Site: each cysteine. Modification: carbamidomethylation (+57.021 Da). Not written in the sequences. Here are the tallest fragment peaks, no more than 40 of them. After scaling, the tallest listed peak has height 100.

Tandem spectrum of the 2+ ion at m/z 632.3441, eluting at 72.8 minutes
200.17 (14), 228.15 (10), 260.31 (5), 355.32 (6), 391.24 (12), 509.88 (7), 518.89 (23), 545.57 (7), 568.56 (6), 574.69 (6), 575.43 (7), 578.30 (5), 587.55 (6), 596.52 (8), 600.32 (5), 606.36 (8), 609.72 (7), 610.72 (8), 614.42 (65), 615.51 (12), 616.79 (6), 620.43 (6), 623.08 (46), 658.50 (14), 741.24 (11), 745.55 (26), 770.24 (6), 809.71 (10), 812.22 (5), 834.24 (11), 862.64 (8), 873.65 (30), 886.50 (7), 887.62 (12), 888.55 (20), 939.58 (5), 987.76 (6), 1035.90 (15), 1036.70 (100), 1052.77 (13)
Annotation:
- y6, 658.50
- y7 +S, 745.55
- y8 +Q, 873.65
- y9 +Y, 1036.70
- y9^2+, 518.89
- y10^2+ +I, 575.43
- b2 +NI, 228.15
- b3 +Y, 391.24
- b5 +QS, 606.36
- b8 +GYI, 939.58
- b9 +L, 1052.77
- y9-H2O^2+, 509.88
- a2, 200.17
- a5, 578.30
- p-H2O^2+, 623.08
Matches:
1. NIYQSGYILGK(+8.01): almost certain, 99%
Modifications: a heavy SILAC label on K11

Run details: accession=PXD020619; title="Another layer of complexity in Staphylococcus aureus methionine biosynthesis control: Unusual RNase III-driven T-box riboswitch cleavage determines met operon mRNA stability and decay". The sample analysed here came from Staphylococcus aureus subsp. aureus str. Newman. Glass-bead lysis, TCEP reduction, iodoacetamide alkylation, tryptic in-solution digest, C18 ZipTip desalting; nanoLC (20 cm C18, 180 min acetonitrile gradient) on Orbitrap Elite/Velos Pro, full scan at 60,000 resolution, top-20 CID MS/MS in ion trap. The enzyme used for digestion was trypsin. Precursors were fragmented using CID. Fragments were measured at unit resolution, so match them within 0.5 m/z.